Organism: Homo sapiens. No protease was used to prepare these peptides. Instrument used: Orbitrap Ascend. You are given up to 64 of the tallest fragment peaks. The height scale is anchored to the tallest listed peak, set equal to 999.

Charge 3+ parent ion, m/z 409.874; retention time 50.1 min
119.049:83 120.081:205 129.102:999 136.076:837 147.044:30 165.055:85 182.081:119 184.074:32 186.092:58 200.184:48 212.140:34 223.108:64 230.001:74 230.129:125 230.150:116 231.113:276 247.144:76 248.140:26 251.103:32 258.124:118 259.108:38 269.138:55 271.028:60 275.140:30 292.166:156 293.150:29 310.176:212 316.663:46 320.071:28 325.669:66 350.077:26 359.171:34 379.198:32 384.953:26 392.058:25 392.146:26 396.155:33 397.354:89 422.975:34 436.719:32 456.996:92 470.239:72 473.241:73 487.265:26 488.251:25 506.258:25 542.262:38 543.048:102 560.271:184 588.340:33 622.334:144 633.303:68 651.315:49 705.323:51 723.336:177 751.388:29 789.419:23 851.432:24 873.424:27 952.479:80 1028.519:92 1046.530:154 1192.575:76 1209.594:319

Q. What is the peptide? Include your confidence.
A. {"QFTKYSYKY": "99%"}

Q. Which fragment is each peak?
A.
y1	182.081
y2	310.176
y3	473.241
y4	560.271
y5	723.336
y6	851.432
y7	952.479
b8	1046.530
y2-H2O	292.166
y2-NH3	293.150
y4-H2O	542.262
y5-H2O	705.323
b2-H2O	258.124
b2-NH3	259.108
b3-H2O	359.171
b4-H2O	487.265
b4-NH3	488.251
b5-NH3	651.315
b5-H2O++	325.669
b8-H2O	1028.519
a2	248.140
int. TK-H2O	212.140
int. YS-CO	223.108
int. TK	230.150
int. YS	251.103
int. KYS	379.198
imm. F	120.081
imm. Y	136.076

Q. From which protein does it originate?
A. Stabilin-1 (STAB1, Q9NY15), residues 457 to 465.